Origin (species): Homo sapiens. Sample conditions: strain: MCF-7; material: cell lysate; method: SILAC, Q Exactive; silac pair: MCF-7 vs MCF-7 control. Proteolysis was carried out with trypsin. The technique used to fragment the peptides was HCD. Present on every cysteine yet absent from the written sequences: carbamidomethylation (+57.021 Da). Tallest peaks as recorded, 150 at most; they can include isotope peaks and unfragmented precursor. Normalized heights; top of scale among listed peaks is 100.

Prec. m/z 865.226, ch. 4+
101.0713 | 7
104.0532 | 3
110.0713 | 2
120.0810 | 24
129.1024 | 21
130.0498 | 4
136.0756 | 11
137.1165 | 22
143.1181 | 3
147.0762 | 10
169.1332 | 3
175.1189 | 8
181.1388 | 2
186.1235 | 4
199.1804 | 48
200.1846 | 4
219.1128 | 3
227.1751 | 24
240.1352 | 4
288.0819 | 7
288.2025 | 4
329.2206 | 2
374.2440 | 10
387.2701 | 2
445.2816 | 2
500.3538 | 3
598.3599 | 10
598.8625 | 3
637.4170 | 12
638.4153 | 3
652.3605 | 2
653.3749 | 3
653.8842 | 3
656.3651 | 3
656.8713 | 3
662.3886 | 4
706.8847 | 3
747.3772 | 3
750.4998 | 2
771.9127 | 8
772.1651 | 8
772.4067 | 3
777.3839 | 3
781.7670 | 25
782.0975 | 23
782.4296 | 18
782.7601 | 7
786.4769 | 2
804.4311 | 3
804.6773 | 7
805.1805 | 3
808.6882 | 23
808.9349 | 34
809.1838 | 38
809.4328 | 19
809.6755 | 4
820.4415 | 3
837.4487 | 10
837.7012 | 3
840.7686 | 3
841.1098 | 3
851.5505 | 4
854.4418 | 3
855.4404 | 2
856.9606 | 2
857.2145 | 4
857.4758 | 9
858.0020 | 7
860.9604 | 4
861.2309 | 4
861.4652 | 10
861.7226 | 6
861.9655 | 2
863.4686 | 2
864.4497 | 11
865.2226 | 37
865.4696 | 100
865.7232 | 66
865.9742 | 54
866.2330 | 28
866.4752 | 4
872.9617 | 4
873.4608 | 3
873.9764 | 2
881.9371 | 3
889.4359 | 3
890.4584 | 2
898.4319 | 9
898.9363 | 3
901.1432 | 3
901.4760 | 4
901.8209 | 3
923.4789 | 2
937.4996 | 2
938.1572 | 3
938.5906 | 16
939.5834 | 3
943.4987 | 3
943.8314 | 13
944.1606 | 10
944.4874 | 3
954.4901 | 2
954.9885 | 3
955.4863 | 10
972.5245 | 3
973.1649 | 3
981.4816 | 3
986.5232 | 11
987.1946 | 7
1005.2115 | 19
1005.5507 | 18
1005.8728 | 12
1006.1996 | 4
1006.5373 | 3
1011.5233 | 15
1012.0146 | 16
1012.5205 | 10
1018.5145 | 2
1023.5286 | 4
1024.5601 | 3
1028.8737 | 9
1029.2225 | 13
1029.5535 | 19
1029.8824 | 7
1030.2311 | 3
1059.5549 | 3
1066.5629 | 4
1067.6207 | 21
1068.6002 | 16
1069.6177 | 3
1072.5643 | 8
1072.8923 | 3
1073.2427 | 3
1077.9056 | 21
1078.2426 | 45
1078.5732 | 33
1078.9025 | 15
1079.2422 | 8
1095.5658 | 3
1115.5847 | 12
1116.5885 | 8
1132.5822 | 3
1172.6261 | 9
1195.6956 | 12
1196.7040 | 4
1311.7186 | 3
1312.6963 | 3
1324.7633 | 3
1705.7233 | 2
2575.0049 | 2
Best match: LIFAGKQLEDGRTLSDYNIQKESTLHLVLR [99%]
PTMs: none
Calculated mass: 3456.8729 Da
Matched intensity: 59%
Precursor neutral mass: 3456.875 Da
Order not fixed by the main ion series: G5-K6, Q7-D10, R12-D16
Annotation: imm(Q) 101.0713, imm(H) 110.0713, imm(F) 120.0810, imm(Y) 136.0756, y1 175.1189, GK internal 186.1235, a2 199.1804, a2 isotope 200.1846, FA internal 219.1128, b2 227.1751, y2 288.2025, b3 374.2440, y3 387.2701, b4 445.2816, y4 500.3538, y10 2+ 598.3599, y10 2+ isotope 598.8625, y5 637.4170, y5 isotope 638.4153, y11-H2O 2+ 653.3749, y11-NH3 2+ 653.8842, b12-NH3 2+ 656.3651, b12-NH3 2+ isotope 656.8713, y11 2+ 662.3886, b13-NH3 2+ 706.8847, y6 750.4998, y27 4+ 771.9127, y27 4+ isotope 772.1651, y20 3+ 781.7670, y20 3+ isotope 782.0975, y20 3+ 2nd isotope 782.4296, y20 3+ 3rd isotope 782.7601, b22 3+ 840.7686, b22 3+ isotope 841.1098, y7 851.5505, y14 2+ 857.4758, precursor-NH3 4+ 860.9604, precursor 4+ 865.2226, precursor 4+ isotope 865.4696, precursor 4+ 2nd isotope 865.7232, precursor 4+ 3rd isotope 865.9742, b16 2+ 872.9617, b16 2+ isotope 873.4608, y8 938.5906, y24 3+ 943.4987, b17 2+ 954.4901, b17 2+ isotope 954.9885, y26 3+ 1005.2115, y26 3+ isotope 1005.5507, b18 2+ 1011.5233, b27 3+ 1024.5601, y27 3+ 1028.8737, b19-NH3 2+ 1059.5549, y9 1067.6207, y28 3+ 1077.9056, y28 3+ isotope 1078.2426, y28 3+ 2nd isotope 1078.5732, y28 3+ 3rd isotope 1078.9025, y29 3+ 1115.5847, b11 1172.6261, y10 1195.6956, y10 isotope 1196.7040, b12-NH3 1311.7186